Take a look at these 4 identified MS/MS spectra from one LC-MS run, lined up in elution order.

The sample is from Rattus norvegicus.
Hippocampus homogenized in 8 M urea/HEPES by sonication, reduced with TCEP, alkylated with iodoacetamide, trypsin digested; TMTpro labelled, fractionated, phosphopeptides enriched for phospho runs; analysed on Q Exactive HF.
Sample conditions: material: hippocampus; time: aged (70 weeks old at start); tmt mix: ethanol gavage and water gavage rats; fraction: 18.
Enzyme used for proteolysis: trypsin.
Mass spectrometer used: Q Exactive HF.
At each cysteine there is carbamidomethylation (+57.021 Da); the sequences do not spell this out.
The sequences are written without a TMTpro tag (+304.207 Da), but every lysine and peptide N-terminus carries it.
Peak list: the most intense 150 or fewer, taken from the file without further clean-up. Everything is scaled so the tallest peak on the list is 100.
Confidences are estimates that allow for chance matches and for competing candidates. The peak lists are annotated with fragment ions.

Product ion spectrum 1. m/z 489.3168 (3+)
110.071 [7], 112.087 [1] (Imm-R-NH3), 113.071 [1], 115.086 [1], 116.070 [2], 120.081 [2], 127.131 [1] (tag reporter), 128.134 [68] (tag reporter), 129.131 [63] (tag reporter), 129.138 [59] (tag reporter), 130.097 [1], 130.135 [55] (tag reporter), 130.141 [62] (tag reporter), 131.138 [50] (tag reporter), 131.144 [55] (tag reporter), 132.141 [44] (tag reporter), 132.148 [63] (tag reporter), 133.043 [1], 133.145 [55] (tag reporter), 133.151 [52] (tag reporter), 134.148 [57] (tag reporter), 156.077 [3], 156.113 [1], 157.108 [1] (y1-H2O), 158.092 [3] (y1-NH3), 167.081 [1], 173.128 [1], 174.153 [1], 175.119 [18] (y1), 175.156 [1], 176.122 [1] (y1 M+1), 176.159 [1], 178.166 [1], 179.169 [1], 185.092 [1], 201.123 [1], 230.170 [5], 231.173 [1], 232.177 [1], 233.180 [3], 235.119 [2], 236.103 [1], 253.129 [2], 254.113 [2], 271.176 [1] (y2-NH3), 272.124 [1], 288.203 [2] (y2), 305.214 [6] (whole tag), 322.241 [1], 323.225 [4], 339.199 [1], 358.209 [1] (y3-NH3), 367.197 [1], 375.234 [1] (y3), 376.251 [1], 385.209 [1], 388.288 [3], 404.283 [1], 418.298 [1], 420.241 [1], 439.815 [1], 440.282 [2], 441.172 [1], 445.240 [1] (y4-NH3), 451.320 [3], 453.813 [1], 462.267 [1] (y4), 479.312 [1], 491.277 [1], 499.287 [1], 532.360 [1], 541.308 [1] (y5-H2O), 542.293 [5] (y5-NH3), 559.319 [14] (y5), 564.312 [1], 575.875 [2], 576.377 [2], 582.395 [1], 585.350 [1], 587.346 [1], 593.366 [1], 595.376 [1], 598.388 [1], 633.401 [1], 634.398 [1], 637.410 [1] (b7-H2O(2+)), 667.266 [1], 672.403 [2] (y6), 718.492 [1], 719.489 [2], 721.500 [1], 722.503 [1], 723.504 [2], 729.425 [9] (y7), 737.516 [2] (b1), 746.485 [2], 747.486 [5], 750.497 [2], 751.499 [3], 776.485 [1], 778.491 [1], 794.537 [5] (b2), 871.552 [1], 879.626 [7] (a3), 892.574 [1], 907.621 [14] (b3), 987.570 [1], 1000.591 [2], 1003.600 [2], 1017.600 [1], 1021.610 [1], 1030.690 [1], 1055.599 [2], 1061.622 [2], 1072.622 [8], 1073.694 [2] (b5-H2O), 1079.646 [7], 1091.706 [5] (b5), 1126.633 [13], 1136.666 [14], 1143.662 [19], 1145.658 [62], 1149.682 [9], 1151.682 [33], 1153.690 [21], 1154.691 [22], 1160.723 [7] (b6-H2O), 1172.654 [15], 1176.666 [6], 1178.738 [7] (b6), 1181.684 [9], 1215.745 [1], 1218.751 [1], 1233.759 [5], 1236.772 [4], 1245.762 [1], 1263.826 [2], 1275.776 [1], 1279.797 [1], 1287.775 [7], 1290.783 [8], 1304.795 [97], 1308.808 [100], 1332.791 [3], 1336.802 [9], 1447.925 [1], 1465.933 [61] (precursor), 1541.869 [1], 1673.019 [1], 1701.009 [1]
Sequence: KGIPSSLR
Chance of being right: 0.90
Modifications: only the fixed ones | Error: +0.8 ppm

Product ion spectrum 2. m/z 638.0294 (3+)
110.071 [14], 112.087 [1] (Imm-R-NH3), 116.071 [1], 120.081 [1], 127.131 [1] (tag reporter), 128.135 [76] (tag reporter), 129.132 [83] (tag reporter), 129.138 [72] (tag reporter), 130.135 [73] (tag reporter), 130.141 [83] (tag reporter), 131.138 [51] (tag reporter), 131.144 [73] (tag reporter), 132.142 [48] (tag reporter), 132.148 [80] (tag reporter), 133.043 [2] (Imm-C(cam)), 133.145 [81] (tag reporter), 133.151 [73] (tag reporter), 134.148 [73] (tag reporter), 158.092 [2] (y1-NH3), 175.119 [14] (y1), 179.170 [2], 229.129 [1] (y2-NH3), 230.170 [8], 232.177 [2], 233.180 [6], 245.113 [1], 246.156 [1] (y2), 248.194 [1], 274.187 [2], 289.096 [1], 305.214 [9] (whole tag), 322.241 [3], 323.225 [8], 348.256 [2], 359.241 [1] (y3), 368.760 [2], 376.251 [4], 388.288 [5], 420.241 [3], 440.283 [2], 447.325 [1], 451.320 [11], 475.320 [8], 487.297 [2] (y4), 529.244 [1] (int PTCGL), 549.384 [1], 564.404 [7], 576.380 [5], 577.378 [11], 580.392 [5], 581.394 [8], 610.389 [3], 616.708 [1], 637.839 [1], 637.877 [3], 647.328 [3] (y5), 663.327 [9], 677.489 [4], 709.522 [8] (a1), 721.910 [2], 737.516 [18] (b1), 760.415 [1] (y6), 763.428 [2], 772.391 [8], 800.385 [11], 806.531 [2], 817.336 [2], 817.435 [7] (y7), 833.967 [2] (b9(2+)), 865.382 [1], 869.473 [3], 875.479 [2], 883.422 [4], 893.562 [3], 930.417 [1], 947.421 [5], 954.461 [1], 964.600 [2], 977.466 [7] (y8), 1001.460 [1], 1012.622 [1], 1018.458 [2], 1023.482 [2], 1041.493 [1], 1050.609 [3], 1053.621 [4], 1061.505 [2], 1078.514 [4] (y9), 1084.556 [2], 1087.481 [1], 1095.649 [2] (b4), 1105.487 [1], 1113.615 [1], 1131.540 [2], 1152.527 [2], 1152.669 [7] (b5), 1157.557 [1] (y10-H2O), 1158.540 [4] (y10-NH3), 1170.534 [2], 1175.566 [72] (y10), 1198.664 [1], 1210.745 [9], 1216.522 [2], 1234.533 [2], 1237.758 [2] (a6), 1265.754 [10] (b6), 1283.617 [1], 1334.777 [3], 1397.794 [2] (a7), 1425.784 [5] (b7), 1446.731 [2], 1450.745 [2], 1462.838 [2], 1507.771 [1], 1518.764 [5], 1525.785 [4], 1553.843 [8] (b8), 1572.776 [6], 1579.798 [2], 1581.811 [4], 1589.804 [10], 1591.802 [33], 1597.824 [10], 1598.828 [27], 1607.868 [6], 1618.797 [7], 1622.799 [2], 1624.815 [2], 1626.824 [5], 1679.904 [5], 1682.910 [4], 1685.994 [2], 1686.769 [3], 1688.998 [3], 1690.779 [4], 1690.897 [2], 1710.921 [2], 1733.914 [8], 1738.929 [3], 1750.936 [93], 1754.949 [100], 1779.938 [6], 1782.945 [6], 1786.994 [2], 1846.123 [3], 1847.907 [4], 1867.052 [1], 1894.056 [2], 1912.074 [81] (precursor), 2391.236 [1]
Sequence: KPTCGLCQLAR
Chance of being right: 0.99
Modifications: only the fixed ones | Error: -0.8 ppm

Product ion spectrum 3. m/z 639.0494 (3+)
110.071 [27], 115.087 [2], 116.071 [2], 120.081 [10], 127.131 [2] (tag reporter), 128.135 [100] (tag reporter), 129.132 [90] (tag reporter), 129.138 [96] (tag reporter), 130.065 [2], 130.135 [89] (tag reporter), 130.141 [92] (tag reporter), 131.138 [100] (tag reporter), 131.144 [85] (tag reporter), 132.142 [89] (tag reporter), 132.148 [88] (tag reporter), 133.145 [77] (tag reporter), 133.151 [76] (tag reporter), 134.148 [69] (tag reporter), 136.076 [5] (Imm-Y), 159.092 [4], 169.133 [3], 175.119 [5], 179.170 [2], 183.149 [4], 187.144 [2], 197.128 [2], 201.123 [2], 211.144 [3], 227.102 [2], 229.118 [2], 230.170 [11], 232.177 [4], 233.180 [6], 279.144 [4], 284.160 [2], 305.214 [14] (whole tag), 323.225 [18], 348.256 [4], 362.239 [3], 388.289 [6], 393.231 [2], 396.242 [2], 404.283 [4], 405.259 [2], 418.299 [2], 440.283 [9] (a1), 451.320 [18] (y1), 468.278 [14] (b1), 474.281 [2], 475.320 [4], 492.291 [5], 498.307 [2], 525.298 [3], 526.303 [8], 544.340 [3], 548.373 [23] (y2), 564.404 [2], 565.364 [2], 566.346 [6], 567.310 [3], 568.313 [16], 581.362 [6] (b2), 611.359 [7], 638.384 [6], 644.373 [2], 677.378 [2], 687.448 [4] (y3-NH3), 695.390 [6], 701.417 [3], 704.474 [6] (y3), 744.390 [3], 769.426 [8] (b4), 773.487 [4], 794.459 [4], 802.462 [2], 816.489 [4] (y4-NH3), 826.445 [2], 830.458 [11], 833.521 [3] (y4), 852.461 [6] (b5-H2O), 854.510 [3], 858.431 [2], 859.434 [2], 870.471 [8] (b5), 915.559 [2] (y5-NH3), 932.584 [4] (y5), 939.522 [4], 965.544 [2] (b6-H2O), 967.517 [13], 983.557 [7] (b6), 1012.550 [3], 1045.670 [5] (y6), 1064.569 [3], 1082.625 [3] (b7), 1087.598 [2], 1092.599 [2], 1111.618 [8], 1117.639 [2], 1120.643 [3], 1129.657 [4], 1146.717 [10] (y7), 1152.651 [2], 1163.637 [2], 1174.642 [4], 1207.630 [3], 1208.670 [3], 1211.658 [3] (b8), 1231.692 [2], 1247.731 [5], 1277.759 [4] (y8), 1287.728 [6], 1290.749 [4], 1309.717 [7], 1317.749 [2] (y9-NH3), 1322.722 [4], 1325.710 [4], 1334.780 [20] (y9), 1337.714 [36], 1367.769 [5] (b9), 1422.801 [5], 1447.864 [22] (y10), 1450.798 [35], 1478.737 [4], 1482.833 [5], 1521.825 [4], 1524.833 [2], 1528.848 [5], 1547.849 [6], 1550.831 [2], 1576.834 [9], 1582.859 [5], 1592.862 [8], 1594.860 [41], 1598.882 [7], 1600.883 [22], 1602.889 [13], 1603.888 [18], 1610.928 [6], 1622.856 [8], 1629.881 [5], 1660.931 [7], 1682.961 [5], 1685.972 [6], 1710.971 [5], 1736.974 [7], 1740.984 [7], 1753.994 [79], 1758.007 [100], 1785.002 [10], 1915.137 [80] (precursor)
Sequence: YLGMTLVERPK
Chance of being right: 0.99
Modifications: only the fixed ones | Error: +0.3 ppm

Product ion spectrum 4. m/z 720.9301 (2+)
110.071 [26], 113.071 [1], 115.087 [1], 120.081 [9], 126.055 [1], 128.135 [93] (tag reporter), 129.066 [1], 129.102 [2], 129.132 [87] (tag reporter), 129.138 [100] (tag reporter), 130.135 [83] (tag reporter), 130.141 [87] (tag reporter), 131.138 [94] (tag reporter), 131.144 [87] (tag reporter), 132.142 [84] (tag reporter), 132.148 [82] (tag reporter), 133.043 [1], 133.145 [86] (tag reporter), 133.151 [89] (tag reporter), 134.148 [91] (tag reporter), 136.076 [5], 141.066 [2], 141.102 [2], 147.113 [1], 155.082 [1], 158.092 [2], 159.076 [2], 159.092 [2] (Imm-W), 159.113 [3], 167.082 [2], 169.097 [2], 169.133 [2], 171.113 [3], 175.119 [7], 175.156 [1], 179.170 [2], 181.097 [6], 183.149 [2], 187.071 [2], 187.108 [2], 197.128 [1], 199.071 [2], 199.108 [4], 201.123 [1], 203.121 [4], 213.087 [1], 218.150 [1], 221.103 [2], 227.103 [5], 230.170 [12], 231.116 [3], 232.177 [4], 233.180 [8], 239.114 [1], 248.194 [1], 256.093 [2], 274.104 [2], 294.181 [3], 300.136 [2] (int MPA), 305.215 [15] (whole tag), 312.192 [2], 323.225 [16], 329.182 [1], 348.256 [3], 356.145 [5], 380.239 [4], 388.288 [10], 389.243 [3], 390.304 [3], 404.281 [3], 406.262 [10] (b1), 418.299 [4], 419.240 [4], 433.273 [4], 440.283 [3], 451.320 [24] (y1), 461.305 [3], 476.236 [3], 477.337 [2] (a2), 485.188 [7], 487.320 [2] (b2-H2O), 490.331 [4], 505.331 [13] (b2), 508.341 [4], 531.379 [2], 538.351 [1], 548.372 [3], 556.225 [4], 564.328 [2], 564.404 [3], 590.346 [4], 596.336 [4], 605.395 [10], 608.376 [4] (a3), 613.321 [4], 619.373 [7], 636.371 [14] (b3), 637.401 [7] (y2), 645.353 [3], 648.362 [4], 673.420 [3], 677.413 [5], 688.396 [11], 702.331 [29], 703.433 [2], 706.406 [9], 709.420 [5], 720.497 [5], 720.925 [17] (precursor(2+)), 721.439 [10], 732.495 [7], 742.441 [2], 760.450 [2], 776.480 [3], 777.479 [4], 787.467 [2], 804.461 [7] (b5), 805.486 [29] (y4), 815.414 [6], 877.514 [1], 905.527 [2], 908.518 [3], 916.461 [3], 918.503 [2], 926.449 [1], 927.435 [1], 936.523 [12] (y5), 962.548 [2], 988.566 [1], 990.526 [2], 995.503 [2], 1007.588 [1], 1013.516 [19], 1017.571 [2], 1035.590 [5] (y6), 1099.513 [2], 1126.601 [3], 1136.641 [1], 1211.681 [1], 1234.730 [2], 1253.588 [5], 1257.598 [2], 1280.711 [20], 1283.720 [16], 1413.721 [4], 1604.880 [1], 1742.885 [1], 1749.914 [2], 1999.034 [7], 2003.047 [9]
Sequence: TVMPAWK
Chance of being right: 0.90
Modifications: only the fixed ones | Error: +0.0 ppm